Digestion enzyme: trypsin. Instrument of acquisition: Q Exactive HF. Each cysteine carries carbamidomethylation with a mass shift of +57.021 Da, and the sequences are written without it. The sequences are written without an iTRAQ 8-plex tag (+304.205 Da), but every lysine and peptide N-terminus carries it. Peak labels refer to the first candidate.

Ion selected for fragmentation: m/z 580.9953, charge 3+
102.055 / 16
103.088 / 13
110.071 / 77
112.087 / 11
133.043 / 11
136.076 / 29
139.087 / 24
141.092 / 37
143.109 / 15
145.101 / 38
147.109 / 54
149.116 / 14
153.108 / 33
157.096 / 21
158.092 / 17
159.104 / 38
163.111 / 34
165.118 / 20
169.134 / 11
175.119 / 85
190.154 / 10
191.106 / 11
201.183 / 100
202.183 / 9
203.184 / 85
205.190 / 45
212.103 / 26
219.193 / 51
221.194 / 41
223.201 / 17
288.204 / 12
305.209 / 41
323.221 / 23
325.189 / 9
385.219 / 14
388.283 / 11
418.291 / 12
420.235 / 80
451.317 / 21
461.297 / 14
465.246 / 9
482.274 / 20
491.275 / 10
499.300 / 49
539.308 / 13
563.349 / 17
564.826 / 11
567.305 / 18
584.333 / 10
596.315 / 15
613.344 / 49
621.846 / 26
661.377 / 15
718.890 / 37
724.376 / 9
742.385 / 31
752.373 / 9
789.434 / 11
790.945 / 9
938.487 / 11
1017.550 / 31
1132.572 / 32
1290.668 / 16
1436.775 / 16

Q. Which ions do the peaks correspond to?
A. y1 +R at 175.119, y2 +L at 288.204, y4 +PN at 499.300, y5 +N at 613.344, y6 +E at 742.385, y8^2 +FK at 661.377, b1 +D at 420.235, b2 +F at 567.305, b4^2 +KE at 564.826, b5^2 +N at 621.846, y1-NH3 at 158.092, y3-NH3 at 385.219, y4-NH3 at 482.274, y5-NH3 at 596.315, y6-H2O at 724.376, b7-NH3 at 1436.775, b7-NH3^2 at 718.890, a2 at 539.308, int(PNL) at 325.189, imm(E) at 102.055, imm(R-NH3) at 112.087

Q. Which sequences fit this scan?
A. DFKENPNLR - confident

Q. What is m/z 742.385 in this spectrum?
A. The ion at m/z 742.385 is y6, corresponding to the last 6 residues (ENPNLR), charge 1+.

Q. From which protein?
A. Serine/threonine-protein kinase PRP4 homolog (A0A8C2SHH3), residues 766 to 774 (not unique: other genes encoding it, 7).

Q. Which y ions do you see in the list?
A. y1, y2, y4, y5, y6 and y8.

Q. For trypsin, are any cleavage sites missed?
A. Count: 1. Location: after K3.